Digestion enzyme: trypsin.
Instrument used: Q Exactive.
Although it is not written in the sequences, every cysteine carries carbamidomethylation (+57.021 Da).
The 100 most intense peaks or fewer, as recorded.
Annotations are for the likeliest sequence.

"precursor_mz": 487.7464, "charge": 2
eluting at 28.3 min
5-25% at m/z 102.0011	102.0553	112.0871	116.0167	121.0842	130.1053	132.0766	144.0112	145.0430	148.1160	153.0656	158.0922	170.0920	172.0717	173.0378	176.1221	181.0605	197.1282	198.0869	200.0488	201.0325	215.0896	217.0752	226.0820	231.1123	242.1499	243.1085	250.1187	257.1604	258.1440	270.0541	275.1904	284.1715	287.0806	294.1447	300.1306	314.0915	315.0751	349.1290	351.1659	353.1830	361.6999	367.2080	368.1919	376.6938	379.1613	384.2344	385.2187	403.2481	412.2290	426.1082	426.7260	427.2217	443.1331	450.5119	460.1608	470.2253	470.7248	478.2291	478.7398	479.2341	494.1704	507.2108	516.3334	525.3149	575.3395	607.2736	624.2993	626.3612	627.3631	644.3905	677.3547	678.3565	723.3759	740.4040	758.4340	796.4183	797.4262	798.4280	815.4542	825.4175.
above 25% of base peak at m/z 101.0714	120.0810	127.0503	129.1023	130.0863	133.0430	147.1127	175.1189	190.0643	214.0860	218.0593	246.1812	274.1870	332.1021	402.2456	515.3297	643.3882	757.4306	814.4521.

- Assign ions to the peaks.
  175.1189 = y1; 274.1870 = y2; 402.2456 = y3; 515.3297 = y4; 643.3882 = y5; 757.4306 = y6; 814.4521 = y7; 218.0593 = b2; 332.1021 = b3; 460.1608 = b4; 158.0922 = y1-17; 257.1604 = y2-17; 384.2344 = y3-18; 385.2187 = y3-17; 626.3612 = y5-17; 740.4040 = y6-17; 797.4262 = y7-17; 200.0488 = b2-18; 314.0915 = b3-18; 315.0751 = b3-17; 443.1331 = b4-17; 133.0430 = a1; 190.0643 = a2; 478.7398 = precursor-18^2+; 479.2341 = precursor-17^2+; 172.0717 = int. GN; 242.1499 = int. QL; 243.1085 = int. NQ; 300.1306 = int. GNQ; 101.0714 = imm. Q; 112.0871 = imm. R-17; 176.1221 = y1 13C; 275.1904 = y2 13C; 403.2481 = y3 13C; 516.3334 = y4 13C; 627.3631 = y5-17 13C; 644.3905 = y5 13C; 758.4340 = y6 13C; 798.4280 = y7-17 13C; 815.4542 = y7 13C

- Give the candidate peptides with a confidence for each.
  CGNQLQVR, 0.99

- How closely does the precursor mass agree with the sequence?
  The expected m/z is 487.7455, making the error +1.9 ppm.

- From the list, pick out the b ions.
  b2, b3 and b4.

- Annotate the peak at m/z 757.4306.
  Identity of m/z 757.4306: y6 - the last 6 residues (NQLQVR), charge 1+.

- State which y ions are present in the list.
  y1, y2, y3, y4, y5, y6 and y7.